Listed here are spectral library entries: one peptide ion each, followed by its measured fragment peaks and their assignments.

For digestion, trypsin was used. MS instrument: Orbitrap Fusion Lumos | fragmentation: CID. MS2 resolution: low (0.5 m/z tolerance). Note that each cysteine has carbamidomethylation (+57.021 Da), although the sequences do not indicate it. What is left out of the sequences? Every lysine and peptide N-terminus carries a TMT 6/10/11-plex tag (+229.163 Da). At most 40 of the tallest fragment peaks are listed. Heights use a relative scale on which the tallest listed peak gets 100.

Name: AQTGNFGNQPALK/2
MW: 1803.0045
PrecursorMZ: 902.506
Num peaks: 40
376.41 30 y1
489.55 20 y2
657.65 100 y4
658.62 23 y4 iso1
701.58 23 b5
768.68 16 y5-NH3
826.50 15
848.64 32 b6
853.40 20
854.48 16
858.62 27
871.90 16
874.04 28
874.77 60
875.86 23
876.99 16
880.31 15
882.18 26
884.68 61
885.67 42
889.03 45
890.61 17
893.97 45 parent-H2O^2
894.68 23
950.80 20
956.72 28 y7
977.40 18
978.53 18
991.74 19
1019.67 38 b8
1020.64 17 b8 iso1
1103.77 23 y8
1147.72 70 b9
1148.70 27 b9 iso1
1274.83 21 y10
1315.83 18 b11
1428.89 27 b12
1429.90 16 b12 iso1
1646.04 17
1647.05 27
Posterior probability: 99%

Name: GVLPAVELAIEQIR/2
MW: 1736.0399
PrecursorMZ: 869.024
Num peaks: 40
287.31 15 b1
358.41 25 a2
386.42 39 b2
416.38 8 y3
471.50 10 a3
479.38 12
499.54 54 b3
500.49 14 b3 iso1
530.53 16
591.52 9
592.45 14
667.60 12 b5
677.62 9
754.58 20
766.61 13 b6
816.10 8
816.62 10
842.68 20 y7
843.64 11 y7 iso1
851.59 21
852.55 14
895.68 18 b7
896.66 10 b7 iso1
971.69 13 y8
972.66 10 y8 iso1
1008.75 8 b8
1079.79 11 b9
1080.77 9 b9 iso1
1146.74 29
1147.74 14
1238.88 100 y11
1239.81 90 y11 iso1
1240.79 33
1321.91 9 b11
1322.91 8 b11 iso1
1351.92 22 y12
1352.91 23 y12 iso1
1353.92 8
1580.04 17
1581.08 16
Posterior probability: 99%